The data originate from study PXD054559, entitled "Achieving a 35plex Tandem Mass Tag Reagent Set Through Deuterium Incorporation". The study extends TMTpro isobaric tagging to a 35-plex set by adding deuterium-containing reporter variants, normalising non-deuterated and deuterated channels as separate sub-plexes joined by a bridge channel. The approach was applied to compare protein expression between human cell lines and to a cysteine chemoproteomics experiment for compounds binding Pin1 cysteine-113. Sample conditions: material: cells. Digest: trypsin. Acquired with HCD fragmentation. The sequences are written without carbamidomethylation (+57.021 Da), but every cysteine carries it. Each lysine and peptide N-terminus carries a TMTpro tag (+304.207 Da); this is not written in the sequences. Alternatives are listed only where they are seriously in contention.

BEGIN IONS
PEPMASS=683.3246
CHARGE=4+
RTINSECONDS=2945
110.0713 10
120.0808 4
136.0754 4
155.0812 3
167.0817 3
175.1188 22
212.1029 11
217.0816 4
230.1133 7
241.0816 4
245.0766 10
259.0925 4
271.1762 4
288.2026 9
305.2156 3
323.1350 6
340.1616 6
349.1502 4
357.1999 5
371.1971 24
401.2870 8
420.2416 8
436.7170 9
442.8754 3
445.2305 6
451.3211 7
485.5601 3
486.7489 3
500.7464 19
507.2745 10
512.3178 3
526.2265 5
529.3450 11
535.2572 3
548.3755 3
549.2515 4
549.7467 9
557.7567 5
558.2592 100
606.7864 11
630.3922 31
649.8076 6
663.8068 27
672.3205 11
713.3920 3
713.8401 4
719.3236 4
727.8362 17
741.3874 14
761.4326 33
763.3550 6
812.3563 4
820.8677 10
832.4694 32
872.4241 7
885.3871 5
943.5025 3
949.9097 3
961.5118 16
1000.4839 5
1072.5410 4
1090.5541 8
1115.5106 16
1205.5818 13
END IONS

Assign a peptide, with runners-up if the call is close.
DSPHMQDPNQADEEAMTQIIR
Certainty: 99%
Alternatives: none

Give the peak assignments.
y1 = 175.1188 | y2 = 288.2026 | y3 = 401.2870 | y4 = 529.3450 | y5 = 630.3922 | y6 = 761.4326 | y7 = 832.4694 | y8 = 961.5118 | y9 = 1090.5541 | y10 = 1205.5818 | b1 = 420.2416 | b2 = 507.2745 | b4 = 741.3874 | b4²⁺ = 371.1971 | b5 = 872.4241 | b5²⁺ = 436.7170 | b6 = 1000.4839 | b6²⁺ = 500.7464 | b7 = 1115.5106 | b7²⁺ = 558.2592 | b8²⁺ = 606.7864 | b9²⁺ = 663.8068 | b10²⁺ = 727.8362 | b11²⁺ = 763.3550 | b12²⁺ = 820.8677 | b13²⁺ = 885.3871 | b14²⁺ = 949.9097 | y2-NH3 = 271.1762 | y4-NH3 = 512.3178 | y8-H2O = 943.5025 | y9-H2O = 1072.5410 | b7-H2O²⁺ = 549.2515 | b7-NH3²⁺ = 549.7467 | b10-NH3²⁺ = 719.3236 | b12-NH3²⁺ = 812.3563 | a4 = 713.3920 | internal PN = 212.1029 | internal DE-CO = 217.0816 | internal TQ = 230.1133 | internal EE-H2O = 241.0816 | internal DE = 245.0766 | internal EE = 259.0925 | internal PNQ = 340.1616 | internal PNQAD = 526.2265 | imm. H = 110.0713 | tag ion = 305.2156

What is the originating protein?
Nuclear transcription factor Y subunit alpha (NFYA, P23511), residues 325 to 345.

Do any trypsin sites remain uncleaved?
It has none.